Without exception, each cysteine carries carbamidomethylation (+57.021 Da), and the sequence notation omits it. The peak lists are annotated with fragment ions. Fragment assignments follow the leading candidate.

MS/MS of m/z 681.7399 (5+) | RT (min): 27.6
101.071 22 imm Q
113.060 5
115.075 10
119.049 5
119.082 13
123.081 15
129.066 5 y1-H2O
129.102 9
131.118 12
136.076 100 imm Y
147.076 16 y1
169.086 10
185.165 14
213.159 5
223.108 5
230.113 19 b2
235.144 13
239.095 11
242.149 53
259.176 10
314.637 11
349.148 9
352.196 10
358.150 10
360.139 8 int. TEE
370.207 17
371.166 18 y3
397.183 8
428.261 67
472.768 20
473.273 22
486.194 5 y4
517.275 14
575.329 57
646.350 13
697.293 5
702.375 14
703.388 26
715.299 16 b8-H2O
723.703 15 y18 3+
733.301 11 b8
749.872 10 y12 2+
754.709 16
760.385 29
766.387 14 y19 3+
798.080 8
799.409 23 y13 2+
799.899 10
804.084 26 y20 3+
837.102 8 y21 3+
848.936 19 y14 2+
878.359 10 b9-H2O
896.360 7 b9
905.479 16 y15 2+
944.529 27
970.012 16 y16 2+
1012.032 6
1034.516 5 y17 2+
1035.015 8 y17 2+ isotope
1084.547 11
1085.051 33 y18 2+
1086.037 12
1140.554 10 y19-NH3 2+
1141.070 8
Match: TQGGSQSSYVLQTEELVVNKQQRETKN[+0.9840]SHQ (prob. 0.95)
Mass error: +0.8 ppm
Matched intensity: 42%
Bonds covered: 15 of 29

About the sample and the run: This sample is of Homo sapiens origin. Sample details: material: ejaculated spermatozoa. Fragmentation method: HCD.